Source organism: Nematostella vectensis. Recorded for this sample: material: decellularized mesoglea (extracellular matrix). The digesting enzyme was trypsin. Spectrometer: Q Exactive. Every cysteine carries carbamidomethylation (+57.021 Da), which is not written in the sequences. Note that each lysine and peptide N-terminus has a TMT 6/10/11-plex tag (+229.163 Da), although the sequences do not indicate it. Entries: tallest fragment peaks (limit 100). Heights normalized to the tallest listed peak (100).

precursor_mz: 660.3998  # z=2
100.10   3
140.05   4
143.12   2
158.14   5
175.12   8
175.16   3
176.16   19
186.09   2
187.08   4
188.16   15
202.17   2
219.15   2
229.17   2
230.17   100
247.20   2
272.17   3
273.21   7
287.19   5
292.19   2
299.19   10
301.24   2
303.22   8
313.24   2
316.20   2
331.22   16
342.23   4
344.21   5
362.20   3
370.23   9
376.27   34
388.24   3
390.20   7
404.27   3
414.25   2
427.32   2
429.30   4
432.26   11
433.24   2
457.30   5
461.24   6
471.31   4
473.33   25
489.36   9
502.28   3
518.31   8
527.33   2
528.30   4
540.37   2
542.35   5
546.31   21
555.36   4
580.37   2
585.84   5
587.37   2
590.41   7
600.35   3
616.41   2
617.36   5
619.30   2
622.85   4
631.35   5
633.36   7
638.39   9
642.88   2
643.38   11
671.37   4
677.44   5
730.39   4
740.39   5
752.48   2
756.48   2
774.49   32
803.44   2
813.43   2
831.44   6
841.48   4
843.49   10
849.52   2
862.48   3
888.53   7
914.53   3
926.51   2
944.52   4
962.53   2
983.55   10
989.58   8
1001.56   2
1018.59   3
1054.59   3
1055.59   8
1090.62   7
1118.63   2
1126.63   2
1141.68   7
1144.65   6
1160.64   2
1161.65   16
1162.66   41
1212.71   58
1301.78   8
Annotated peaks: 376.27 is y1 +K, 489.36 is y2 +L, 590.41 is y3 +T, 677.44 is y4 +S, 774.49 is y5 +P, 888.53 is y6 +N, 989.58 is y7 +T, 331.22 is b1 +T, 432.26 is b2 +T, 546.31 is b3 +N, 730.39 is b5 +PS, 831.44 is b6 +T, 944.52 is b7 +L, 756.48 is y5-H2O, 414.25 is b2-H2O, 528.30 is b3-H2O, 813.43 is b6-H2O, 926.51 is b7-H2O, 303.22 is a1, 404.27 is a2, 518.31 is a3, 803.44 is a6, 230.17 is tag ion
Peptide matches:
  TTNPSTLK, 99%
Molecular formula: C52[13C]8H104N12[15N]2O18; Error: -0.9 ppm; Share of listed intensity explained: 39%; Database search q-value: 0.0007; From protein: Uncharacterized protein (NEMVEDRAFT_v1g244314, A7SCK3); Residues: 188-195; Species: Nematostella vectensis; Precursor neutral mass: 1318.785 Da; Stretches of unproven order: none